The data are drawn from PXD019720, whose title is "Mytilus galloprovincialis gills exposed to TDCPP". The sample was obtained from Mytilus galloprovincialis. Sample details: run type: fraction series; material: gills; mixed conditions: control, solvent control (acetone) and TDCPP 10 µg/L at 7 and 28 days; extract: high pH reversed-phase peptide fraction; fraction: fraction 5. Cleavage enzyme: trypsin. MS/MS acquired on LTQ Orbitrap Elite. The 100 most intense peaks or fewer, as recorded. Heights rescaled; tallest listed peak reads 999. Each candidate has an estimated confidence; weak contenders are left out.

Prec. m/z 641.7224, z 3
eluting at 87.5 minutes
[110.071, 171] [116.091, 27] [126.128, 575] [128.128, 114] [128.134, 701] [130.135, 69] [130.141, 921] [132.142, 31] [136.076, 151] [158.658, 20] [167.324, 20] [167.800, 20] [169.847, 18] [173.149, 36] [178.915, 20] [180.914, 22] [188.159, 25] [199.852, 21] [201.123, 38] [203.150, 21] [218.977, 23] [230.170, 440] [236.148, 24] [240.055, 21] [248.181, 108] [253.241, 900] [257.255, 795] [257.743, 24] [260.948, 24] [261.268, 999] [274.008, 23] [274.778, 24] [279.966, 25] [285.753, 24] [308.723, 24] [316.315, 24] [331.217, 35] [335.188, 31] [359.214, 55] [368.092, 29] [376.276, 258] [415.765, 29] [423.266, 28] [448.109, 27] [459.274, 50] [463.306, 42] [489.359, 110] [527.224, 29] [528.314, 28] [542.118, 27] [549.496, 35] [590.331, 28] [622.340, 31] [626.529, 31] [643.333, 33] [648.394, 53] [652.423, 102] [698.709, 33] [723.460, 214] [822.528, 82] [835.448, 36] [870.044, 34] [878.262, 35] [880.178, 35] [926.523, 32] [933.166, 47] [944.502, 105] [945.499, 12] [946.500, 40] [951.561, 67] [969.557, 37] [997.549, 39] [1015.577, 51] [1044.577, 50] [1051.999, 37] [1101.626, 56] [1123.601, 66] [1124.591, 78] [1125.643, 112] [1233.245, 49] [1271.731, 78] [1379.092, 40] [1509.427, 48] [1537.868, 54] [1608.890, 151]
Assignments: y1 376.276 | y2 489.359 | y3 652.423 | y4 723.460 | y5 822.528 | y6 951.561 | b1 359.214 | b5 1101.626 | b7 1271.731 | a1 331.217 | imm. Y 136.076 | cleaved tag 230.170 | tag reporter 126.128 | tag reporter 128.128 | tag reporter 128.134 | tag reporter 130.135 | tag reporter 130.141
Peptide matches: {"[TMT6plex]-EK[TMT6plex]QQEVAYLK[TMT6plex]": "high"}
Chemical formula: C79[13C]12H150N17[15N]3O24
Monoisotopic mass: 1922.1445 Da
Mass error: +0.4 ppm
Bond coverage: 7 of 9
From protein: Outer dense fiber protein 2 (MGAL_10B014479, A0A8B6FSY5)
Position in protein: 524-533
Residues whose order the peaks leave open: K2-Q4